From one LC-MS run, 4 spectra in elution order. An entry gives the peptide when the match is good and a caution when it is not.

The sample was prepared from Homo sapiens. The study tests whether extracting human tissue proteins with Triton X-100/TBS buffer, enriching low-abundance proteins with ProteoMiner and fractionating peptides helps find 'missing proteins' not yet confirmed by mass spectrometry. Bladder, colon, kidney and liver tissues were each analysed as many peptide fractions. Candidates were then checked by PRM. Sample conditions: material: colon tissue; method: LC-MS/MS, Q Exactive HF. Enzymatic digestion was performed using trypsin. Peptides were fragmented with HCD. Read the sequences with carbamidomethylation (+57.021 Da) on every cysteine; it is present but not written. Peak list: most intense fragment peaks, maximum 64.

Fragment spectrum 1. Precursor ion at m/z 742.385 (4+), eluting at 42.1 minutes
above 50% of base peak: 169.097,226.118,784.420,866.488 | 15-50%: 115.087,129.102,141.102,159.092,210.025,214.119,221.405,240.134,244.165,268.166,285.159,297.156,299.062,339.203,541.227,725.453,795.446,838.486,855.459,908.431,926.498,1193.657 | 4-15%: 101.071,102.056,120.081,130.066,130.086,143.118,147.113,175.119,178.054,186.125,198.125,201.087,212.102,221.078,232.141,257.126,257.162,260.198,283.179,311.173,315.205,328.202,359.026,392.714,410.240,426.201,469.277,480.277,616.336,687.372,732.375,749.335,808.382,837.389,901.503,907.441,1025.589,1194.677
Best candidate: ALQRPSAAAPQAEN(deam)GPAAAPAVAAPAATEAPK (moderate, 80%); or ALQRPSAAAPQ(deam)AENGPAAAPAVAAPAATEAPK (very weak, 5%)
Identified fragments under the best match:
- 866.488: b9
- 784.420: y8
- 226.118: internal GPA
- 129.102: y1-H2O
- 240.134: internal AAP
- 795.446: b8
- 1193.657: y13
- 926.498: y10
- 855.459: y9
- 339.203: internal APAV
- 214.119: internal AAA
- 297.156: internal APQ
- 244.165: y2
- 268.166: internal PAV
- 541.227: internal PQAEN(deam)
- 147.113: y1
- 392.714: y8 2+
- 426.201: internal PQAE
- 616.336: y6
- 311.173: internal AAAP
- 410.240: internal PAVAA
- 687.372: y7
- 315.205: y3
- 101.071: imm Q
- 130.086: y1-NH3
- 102.056: imm E
- 732.375: b15 2+

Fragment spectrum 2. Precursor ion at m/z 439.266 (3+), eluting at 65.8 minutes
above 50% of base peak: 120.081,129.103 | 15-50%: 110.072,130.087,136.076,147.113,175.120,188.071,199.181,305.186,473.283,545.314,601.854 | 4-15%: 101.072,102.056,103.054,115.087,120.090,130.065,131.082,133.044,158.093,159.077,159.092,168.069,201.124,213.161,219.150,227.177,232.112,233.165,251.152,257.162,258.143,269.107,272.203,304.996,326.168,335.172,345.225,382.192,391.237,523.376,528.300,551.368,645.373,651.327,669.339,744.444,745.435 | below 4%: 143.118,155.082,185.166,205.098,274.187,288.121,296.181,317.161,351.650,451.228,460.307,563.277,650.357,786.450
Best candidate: ILFRDVVQAVR (very strong, 99%)
Identified fragments:
- 120.081: imm F
- 199.181: a2
- 175.120: y1
- 601.854: y10 2+
- 545.314: y9 2+
- 473.283: y4
- 345.225: y3
- 645.373: b5
- 101.072: imm Q
- 227.177: b2
- 744.444: b6
- 158.093: y1-NH3
- 257.162: y2-NH3
- 786.450: y7
- 274.187: y2

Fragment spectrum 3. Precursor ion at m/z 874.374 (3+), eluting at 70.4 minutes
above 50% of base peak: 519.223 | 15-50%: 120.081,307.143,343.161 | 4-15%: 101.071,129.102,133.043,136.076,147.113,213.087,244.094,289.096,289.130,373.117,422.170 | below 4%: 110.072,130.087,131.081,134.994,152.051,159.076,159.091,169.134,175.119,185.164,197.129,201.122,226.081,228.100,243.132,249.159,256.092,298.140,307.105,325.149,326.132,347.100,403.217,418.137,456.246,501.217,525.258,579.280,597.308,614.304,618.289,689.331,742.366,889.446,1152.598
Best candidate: QDVISAAGFCQFSSSADCAVPDCK as its M+1 isotope (strong, 85%)
Identified fragments:
- 519.223: y4
- 307.143: y2
- 120.081: imm F
- 343.161: b3
- 244.094: b2
- 129.102: y1-H2O
- 133.043: imm C(cam)
- 422.170: y3
- 373.117: internal PDC
- 147.113: y1
- 289.096: internal CQ
- 101.071: a1
- 213.087: internal PD
- 618.289: y5
- 456.246: b4
- 501.217: y4-H2O
- 889.446: b9
- 226.081: b2-H2O
- 742.366: b8
- 159.076: internal SA
- 326.132: b3-NH3
- 197.129: internal VP
- 347.100: internal ADC
- 131.081: internal SA-CO
- 689.331: y6
- 418.137: internal ADCA
- 325.149: b3-H2O
- 130.087: y1-NH3
- 169.134: internal VP-CO
- 201.122: internal IS

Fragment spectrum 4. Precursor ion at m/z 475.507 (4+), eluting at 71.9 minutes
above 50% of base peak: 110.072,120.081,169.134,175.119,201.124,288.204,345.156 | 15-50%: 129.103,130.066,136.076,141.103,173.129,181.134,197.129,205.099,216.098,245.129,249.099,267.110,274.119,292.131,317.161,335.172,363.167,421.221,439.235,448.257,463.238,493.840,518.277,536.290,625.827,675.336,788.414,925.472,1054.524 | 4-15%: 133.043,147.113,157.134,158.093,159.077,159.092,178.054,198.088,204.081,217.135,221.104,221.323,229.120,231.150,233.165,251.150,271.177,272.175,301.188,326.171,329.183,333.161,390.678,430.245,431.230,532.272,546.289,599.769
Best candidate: KYFPIPVEHLEEEIR (very strong, 99%)
Identified fragments:
- 120.081: imm F
- 288.204: y2
- 175.119: y1
- 169.134: internal PV-CO
- 201.124: internal VE-CO
- 110.072: imm H
- 536.290: b4
- 136.076: imm Y
- 439.235: b3
- 788.414: y6
- 463.238: y7 2+
- 625.827: y10 2+
- 197.129: internal PV
- 675.336: y5
- 925.472: y7
- 421.221: b3-H2O
- 518.277: b4-H2O
- 1054.524: y8
- 245.129: internal FP
- 249.099: internal EH-H2O
- 267.110: internal EH
- 546.289: y4
- 326.171: internal PVE
- 217.135: internal FP-CO
- 271.177: y2-NH3
- 158.093: y1-NH3
- 229.120: internal VE
- 251.150: internal HL